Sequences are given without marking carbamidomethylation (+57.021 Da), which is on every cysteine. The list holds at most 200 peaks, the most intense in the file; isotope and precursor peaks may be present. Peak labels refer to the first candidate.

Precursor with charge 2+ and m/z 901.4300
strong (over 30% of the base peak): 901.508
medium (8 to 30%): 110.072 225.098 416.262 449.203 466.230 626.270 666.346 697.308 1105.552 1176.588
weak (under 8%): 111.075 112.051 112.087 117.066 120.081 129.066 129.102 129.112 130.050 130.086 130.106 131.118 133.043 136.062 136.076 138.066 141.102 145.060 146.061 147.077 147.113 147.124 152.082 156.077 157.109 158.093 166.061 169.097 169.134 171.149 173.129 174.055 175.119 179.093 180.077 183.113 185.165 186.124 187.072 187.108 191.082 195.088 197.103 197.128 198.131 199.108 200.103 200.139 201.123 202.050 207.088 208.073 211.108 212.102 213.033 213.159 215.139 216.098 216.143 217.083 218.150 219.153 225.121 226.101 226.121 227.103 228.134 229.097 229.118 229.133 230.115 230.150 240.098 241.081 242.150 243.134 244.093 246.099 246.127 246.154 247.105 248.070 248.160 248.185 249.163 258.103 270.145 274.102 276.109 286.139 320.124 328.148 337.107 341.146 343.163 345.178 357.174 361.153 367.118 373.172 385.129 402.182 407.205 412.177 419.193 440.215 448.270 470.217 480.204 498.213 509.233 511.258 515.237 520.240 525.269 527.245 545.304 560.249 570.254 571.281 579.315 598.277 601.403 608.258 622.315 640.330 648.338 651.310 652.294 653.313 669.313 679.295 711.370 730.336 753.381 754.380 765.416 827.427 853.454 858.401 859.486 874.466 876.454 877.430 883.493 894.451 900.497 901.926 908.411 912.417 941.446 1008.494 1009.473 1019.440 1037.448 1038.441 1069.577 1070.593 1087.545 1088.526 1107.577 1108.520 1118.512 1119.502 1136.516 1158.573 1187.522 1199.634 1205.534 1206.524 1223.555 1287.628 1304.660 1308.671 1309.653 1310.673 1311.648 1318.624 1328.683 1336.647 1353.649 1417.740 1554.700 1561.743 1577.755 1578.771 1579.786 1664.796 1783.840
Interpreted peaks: Imm-H at 110.072, Imm-H 13C at 111.075, y1-H2O at 129.102, y1-NH3 at 130.086, Imm-C(cam) at 133.043, int AP-CO at 141.102, y1 at 147.113, int AP at 169.097, int SI-CO at 173.129, int SI-H2O at 183.113, int VS at 187.108, a2 at 197.103, int QA at 200.103, int SI at 201.123, b2-H2O at 207.088, int EV-H2O at 211.108, int PN at 212.102, int NE-CO at 216.098, b2 at 225.098, b2 13C at 226.101, int EV at 229.118, y2-H2O at 230.150, int LQ at 242.150, int NE at 244.093, int SC at 248.070, y2 at 248.160, y2 13C at 249.163, int W[+31.9898]T at 320.124, int PNE at 341.146, int NEV at 343.163, int SCL at 361.153, b3-H2O at 367.118, b3 at 385.129, int CLQ at 402.182, int SIW[+31.9898] at 419.193, int PNEV at 440.215, y3-NH3 at 449.203, y3 at 466.230, a4 at 470.217, b4-H2O at 480.204, b4 at 498.213, int SIW[+31.9898]T at 520.240, int PNEVS at 527.245, b10-NH3++ at 560.249, y4 at 579.315, a5 at 598.277, b5-H2O at 608.258, b5 at 626.270, int PNEVSI at 640.330, y5-H2O at 648.338, y5 at 666.346, a6 at 669.313, b6-H2O at 679.295, b6 at 697.308, y6 at 765.416, y7-H2O at 876.454, y7-NH3 at 877.430, y7 at 894.451, b8 at 908.411, y8 at 1008.494, b9-H2O at 1019.440, b9 at 1037.448, y9-H2O at 1087.545, y9-NH3 at 1088.526, y9 at 1105.552, a10 at 1108.520, b10-H2O at 1118.512, b10 at 1136.516, y10-H2O at 1158.573, y10 at 1176.588, b11-H2O at 1205.534, b11 at 1223.555, y11-NH3 at 1287.628, y11 at 1304.660, b12-H2O at 1318.624, y12 at 1417.740, b13 at 1554.700, y13 at 1577.755, y13 13C at 1578.771, y13 13C2 at 1579.786, y14 at 1664.796
Peptide call: HSCLQAPNEVSIW[+31.9898]TK 0.90
Modifications: dioxidation on W13
Matched intensity: 52%
Bond coverage: 14 of 14
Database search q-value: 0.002
Residues whose order the peaks leave open: none

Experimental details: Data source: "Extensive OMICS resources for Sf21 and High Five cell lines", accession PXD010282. Species in the dataset: Spodoptera frugiperda and Trichoplusia ni. Sample conditions: strain: Sf21; material: cells; extract: tryptic peptides, high pH reversed-phase prefractionated; method: MaxQuant Andromeda peak list, HCD FTMS. The proteins had been digested by trypsin. Peaks come from MaxQuant's processed lists, in which most multiply charged fragments are given as 1+.